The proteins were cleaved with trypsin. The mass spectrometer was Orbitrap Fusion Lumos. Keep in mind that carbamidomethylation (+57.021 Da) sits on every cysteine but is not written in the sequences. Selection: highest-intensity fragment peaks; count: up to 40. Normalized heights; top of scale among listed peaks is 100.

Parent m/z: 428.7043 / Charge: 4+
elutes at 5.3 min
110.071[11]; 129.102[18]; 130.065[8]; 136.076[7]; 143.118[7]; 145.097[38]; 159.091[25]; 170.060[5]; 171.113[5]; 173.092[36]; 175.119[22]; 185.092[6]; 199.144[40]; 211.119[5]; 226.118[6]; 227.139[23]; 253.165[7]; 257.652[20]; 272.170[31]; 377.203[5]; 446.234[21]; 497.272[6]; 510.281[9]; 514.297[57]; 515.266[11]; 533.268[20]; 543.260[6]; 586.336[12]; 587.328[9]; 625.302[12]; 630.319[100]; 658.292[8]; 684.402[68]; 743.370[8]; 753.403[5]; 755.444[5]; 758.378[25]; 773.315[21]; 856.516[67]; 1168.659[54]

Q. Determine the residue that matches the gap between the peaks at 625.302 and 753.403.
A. The gap amounts to 128.101; the matching residue is lysine (K) at residue mass 128.095.

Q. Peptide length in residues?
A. The peptide has 13 residues.

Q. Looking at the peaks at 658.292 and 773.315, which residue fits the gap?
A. The step is 115.023; aspartate (D) has residue mass 115.027 and matches it.

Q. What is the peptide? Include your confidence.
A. AREWDDWKDTHPR [very strong]

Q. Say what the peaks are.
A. 110.071 -> imm H, 159.091 -> imm W, 175.119 -> y1, 211.119 -> b2-NH3, 272.170 -> y2, 377.203 -> y6 2+, 510.281 -> y4, 543.260 -> b4, 625.302 -> y5, 658.292 -> b5, 753.403 -> y6, 773.315 -> b6

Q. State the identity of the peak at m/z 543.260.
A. mz=543.260; ion=b4; description=the first 4 residues (AREW), charge 1+

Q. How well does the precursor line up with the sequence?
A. Using the theoretical m/z of 428.7038, one obtains an error of +1.1 ppm.